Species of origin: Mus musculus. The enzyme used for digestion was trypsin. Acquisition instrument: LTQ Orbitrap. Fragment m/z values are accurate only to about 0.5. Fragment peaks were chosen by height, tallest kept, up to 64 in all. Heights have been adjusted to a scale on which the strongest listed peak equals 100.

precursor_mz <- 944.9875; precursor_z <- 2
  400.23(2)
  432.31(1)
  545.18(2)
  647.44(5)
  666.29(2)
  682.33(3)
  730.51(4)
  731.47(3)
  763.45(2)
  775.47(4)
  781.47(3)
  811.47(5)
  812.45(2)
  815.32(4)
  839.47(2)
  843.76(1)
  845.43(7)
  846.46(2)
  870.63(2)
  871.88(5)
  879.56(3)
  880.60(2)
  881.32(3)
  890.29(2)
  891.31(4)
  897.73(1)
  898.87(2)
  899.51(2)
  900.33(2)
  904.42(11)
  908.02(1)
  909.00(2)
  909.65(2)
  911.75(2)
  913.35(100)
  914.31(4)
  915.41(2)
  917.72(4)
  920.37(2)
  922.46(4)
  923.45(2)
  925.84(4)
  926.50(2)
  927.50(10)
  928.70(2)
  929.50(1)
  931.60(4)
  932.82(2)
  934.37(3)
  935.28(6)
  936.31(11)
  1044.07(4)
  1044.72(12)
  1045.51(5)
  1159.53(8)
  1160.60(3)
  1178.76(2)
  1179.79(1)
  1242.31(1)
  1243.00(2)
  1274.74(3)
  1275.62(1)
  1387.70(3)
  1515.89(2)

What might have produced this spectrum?
M(ox)ILKIDDIRKPGESEE
How sure: near certain

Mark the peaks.
647.44 y6 | 730.51 b6 | 775.47 y7 | 845.43 b7 | 846.46 b7 13C | 931.60 y8 | 936.31 precursor-H2O^2 | 1044.72 y9 | 1159.53 y10 | 1160.60 y10 13C | 1243.00 b10 | 1274.74 y11 | 1275.62 y11 13C | 1387.70 y12

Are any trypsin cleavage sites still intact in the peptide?
Yes, 2: after K4 and R9.

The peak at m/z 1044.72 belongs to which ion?
The ion at m/z 1044.72 is y9, corresponding to the last 9 residues (IRKPGESEE), charge 1+.

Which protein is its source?
T-complex protein 1 subunit epsilon (Cct5, P80316), residues 526 to 541.

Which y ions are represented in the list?
y6, y7, y8, y9, y10, y11 and y12.